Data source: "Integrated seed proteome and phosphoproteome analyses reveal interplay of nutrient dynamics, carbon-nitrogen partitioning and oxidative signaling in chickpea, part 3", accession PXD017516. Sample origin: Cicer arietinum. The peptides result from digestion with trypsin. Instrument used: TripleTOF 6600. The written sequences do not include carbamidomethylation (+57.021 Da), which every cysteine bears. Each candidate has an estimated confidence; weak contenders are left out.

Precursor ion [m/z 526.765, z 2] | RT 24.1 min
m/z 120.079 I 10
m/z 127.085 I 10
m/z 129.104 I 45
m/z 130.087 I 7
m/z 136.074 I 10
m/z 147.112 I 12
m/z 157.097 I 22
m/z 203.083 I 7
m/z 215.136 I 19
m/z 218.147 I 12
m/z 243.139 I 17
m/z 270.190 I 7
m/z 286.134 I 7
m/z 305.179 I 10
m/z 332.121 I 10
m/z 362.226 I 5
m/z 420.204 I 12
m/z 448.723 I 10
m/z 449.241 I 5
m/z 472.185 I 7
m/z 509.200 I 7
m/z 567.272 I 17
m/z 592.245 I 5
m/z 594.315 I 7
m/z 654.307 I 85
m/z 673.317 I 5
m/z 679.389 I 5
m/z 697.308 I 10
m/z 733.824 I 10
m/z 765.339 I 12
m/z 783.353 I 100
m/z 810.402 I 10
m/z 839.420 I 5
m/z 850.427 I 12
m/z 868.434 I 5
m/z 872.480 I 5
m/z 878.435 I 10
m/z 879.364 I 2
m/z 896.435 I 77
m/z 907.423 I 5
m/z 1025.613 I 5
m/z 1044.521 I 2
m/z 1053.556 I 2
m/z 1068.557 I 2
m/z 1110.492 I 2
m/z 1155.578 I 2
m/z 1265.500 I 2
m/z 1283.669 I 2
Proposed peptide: GVIESFDSAK [0.99]
Modifications: none
Formula: C46H73N11O17
Theoretical neutral mass: 1051.5186 Da
Matched intensity: 67%
Protein: Muscle M-line assembly protein unc-89 (LOC101504179, A0A1S3E9C5)
Species: Cicer arietinum
Measured neutral mass: 1051.515 Da
What each peak is:
m/z 783.353: y(7)
m/z 654.307: y(6)
m/z 896.435: y(8)
m/z 129.104: a(2)
m/z 157.097: b(2)
m/z 567.272: y(5)
m/z 147.112: y(1)
m/z 218.147: y(2)
m/z 420.204: y(4)
m/z 765.339: y(7)-H2O
m/z 120.079: imm(F)
m/z 305.179: y(3)
m/z 448.723: y(8)++
m/z 878.435: y(8)-H2O
m/z 130.087: y(1)-NH3